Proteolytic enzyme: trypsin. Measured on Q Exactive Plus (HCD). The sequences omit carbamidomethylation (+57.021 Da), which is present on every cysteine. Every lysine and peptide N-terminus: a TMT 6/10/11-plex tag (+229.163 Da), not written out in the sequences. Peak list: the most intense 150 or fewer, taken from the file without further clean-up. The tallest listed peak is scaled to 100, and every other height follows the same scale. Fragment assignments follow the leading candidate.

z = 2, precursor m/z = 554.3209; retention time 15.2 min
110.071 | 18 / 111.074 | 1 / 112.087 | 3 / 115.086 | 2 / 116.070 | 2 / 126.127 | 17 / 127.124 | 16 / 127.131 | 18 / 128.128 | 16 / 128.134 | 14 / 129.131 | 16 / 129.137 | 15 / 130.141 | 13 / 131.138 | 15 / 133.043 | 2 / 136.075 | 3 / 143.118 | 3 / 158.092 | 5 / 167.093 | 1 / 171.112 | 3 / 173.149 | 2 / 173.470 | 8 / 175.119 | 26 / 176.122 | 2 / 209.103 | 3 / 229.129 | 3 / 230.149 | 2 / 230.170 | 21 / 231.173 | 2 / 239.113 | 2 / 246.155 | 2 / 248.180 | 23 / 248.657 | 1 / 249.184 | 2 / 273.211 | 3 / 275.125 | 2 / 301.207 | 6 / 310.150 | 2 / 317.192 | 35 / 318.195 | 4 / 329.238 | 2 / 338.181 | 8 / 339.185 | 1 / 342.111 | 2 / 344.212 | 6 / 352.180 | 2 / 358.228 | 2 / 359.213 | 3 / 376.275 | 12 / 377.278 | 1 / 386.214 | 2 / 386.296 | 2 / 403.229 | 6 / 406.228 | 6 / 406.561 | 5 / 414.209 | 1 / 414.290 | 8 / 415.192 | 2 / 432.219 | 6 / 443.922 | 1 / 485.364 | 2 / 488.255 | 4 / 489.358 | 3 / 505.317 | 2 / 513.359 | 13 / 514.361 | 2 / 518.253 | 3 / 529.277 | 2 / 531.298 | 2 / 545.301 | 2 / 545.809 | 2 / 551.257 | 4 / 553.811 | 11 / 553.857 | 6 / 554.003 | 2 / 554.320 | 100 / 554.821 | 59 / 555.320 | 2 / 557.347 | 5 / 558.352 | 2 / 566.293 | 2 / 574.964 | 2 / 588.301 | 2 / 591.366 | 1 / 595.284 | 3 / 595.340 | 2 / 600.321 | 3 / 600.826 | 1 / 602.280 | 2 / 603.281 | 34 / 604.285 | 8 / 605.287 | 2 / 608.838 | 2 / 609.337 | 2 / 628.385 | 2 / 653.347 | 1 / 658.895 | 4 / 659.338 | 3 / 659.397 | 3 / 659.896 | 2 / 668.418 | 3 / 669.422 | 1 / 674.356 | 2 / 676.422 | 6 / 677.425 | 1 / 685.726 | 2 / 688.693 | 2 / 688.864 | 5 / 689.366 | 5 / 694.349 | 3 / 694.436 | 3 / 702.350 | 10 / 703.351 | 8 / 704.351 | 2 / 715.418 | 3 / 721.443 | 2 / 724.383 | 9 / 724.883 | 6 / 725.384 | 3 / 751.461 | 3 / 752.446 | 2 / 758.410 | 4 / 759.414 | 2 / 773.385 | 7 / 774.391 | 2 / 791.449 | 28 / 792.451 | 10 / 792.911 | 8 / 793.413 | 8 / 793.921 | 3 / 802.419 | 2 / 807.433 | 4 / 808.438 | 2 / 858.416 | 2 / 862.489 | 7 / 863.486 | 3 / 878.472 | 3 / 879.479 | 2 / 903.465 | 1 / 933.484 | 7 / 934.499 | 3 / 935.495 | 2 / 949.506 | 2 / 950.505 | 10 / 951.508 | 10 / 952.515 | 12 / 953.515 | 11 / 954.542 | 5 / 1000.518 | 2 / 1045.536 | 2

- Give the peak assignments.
  175.119 is y1, 246.155 is y2, 317.192 is y3, 432.219 is y4, 595.284 is y5, 694.349 is y6, 807.433 is y7, 301.207 is b1, 414.290 is b2, 513.359 is b3, 676.422 is b4, 791.449 is b5, 862.489 is b6, 158.092 is y1-NH3, 229.129 is y2-NH3, 414.209 is y4-H2O, 415.192 is y4-NH3, 273.211 is a1, 386.296 is a2, 485.364 is a3, 554.320 is precursor²⁺, 112.087 is imm R-NH3, 136.075 is imm Y, 230.170 is intact tag, 126.127 is reporter, 127.124 is reporter, 127.131 is reporter, 128.128 is reporter, 128.134 is reporter, 129.131 is reporter, 129.137 is reporter, 130.141 is reporter, 131.138 is reporter, 176.122 is y1 iso1, 231.173 is intact tag iso1, 318.195 is y3 iso1, 514.361 is b3 iso1, 554.821 is precursor²⁺ iso1, 555.320 is precursor²⁺ iso2, 677.425 is b4 iso1, 792.451 is b5 iso1, 808.438 is y7 iso1, 863.486 is b6 iso1

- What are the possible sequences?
  ALVYN(deam)AAR - 0.99

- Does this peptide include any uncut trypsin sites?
  No missed sites.

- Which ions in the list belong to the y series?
  y1, y2, y3, y4, y5, y6 and y7.